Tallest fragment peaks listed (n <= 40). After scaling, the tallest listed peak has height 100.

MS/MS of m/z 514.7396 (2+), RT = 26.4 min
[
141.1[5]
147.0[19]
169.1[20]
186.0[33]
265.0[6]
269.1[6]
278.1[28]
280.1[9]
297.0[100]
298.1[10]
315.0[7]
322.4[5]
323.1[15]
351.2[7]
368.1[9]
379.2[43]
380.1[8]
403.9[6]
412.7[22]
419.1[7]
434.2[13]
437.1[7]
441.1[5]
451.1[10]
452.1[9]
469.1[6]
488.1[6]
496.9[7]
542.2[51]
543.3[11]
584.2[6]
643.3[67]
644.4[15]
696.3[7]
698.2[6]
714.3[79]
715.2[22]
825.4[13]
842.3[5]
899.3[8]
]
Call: EGQATYTMK
Probability correct: 99%
Also possible: -
PTMs: none | Elemental formula: C43H69N11O16S | Intensity explained: 76% | Precursor neutral mass: 1027.465 Da | Order taken from the database: none
Ion assignments: y1 147.0, b2-H2O 169.1, y2 278.1, b3-H2O 297.0, b3 315.0, b4-H2O 368.1, y3 379.2, y3 isotope 380.1, y7-H2O++ 412.7, y8-H2O++ 441.1, b5-H2O 469.1, y4 542.2, y4 isotope 543.3, y5 643.3, y5 isotope 644.4, y6-H2O 696.3, y6 714.3, y6 isotope 715.2, y7-NH3 825.4, y7 842.3, y8 899.3

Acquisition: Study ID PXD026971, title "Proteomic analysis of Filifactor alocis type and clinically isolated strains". Taxonomy: Filifactor alocis. The sample: material: cells; medium: fastidious anaerobe agar; time: 3 days; extract: tryptic digest (PreOmics iST). Enzyme used for proteolysis: trypsin. Measured on Orbitrap Fusion (HCD). The fragment scans are low resolution (about ±0.5 m/z).